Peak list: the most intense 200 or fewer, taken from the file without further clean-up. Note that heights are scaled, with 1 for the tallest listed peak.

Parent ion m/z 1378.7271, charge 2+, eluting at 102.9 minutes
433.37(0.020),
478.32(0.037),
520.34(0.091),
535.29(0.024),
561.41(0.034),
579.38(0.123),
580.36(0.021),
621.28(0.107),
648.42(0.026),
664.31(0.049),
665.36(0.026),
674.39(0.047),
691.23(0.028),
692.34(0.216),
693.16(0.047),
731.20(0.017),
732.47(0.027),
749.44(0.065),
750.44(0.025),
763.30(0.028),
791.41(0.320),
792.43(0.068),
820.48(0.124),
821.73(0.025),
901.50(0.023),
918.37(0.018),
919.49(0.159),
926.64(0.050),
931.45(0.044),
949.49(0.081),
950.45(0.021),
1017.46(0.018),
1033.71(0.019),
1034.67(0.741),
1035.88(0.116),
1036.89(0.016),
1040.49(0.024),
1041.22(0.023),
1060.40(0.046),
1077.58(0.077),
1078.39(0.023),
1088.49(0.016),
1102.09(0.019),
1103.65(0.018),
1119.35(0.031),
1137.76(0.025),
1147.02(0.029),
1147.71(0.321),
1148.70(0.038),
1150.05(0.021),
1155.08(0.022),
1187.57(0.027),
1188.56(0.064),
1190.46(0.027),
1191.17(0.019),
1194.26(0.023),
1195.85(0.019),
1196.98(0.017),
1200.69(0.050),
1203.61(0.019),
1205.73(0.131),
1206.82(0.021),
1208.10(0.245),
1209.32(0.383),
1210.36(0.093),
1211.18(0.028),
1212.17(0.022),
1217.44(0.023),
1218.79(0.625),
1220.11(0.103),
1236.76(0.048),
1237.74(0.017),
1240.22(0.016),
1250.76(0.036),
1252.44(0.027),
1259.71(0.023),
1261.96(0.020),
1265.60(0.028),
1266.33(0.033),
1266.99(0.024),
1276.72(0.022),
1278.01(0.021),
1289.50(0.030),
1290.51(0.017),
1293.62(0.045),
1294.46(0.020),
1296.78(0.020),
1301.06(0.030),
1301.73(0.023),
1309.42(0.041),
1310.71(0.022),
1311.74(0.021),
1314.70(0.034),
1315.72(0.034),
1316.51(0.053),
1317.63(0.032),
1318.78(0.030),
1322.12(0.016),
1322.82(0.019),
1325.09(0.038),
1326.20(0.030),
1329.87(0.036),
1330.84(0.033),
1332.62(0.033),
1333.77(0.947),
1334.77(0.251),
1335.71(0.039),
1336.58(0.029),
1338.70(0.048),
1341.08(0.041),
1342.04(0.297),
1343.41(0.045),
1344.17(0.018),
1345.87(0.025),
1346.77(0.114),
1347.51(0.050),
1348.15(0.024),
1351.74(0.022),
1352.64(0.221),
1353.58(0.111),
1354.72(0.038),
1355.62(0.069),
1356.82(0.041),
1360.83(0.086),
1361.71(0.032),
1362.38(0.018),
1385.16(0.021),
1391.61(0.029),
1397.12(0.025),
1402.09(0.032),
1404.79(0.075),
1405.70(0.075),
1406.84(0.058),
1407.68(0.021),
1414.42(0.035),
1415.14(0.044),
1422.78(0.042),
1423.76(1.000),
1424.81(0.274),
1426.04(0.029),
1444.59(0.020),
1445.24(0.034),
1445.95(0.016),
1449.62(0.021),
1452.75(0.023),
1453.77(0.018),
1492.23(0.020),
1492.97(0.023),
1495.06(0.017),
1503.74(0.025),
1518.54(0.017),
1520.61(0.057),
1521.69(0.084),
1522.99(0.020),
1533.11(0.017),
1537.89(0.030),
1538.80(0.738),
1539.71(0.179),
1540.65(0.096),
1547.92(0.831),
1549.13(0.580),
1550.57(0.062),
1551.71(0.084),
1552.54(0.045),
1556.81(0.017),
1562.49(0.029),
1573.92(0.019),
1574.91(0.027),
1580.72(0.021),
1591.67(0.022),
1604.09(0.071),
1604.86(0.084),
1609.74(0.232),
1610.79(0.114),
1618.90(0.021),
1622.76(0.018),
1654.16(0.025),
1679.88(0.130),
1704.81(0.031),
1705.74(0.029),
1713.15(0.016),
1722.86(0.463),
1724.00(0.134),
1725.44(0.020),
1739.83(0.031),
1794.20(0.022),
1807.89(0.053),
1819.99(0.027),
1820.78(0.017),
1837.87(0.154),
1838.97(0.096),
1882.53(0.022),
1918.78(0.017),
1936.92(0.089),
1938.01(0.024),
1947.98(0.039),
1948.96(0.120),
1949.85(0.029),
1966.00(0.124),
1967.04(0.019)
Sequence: (tmt)-FTTLVQDLAN(deam)AFQQEAQTSGK(tmt)
Confidence: 99%
Competing matches: none in contention
Modifications: a TMT 6/10/11-plex tag on the N-terminus, deamidation on N10 and a TMT 6/10/11-plex tag on K21
Calculated monoisotopic mass: 2755.4434 Da
Explained intensity: 60%
Cleavages seen: 18 of 20
Precursor neutral mass: 2755.440 Da
Marked peaks:
mz,ion
433.37,y2
478.32,b2
520.34,y3
561.41,b3-H2O
579.38,b3
580.36,b3 iso1
621.28,y4
674.39,b4-H2O
692.34,b4
693.16,b4 iso1
749.44,y5
750.44,y5 iso1
791.41,b5
792.43,b5 iso1
820.48,y6
901.50,b6-H2O
919.49,b6
949.49,y7
950.45,y7 iso1
1034.67,b7
1077.58,y8
1078.39,y8 iso1
1147.71,b8
1148.70,b8 iso1
1188.56,y9-NH3
1200.69,b9-H2O
1205.73,y9
1206.82,y9 iso1
1218.79,b9
1315.72,b10-H2O
1333.77,b10
1334.77,b10 iso1
1352.64,y10
1353.58,y10 iso1
1404.79,b11
1405.70,y11-H2O
1406.84,y11-H2O iso1
1423.76,y11
1424.81,y11 iso1
1521.69,y12-NH3
1538.80,y12
1539.71,y12 iso1
1551.71,b12
1552.54,b12 iso1
1609.74,y13
1610.79,y13 iso1
1679.88,b13
1722.86,y14
1724.00,y14 iso1
1807.89,b14
1819.99,y15-H2O
1837.87,y15
1838.97,y15 iso1
1936.92,b15
1938.01,b15 iso1
1947.98,y16-H2O
1948.96,y16-NH3
1949.85,y16-NH3 iso1
1966.00,y16
1967.04,y16 iso1

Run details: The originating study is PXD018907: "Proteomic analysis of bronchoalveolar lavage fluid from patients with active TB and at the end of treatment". The biological source of the sample is Homo sapiens. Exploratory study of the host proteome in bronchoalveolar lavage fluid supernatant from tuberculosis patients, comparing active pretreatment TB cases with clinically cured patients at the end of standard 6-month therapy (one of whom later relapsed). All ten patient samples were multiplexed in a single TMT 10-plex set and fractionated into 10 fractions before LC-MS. The sample: material: bronchoalveolar lavage fluid supernatant; mixed groups: active TB pretreatment and end of treatment in one TMT set; extract: albumin and IgG depleted, C18 StageTip fractionated peptides; fraction: fraction 6. Digested with trypsin. Instrument: Orbitrap Fusion Lumos (fragmentation by CID). Fragment masses are of low resolution, good to about 0.5 m/z.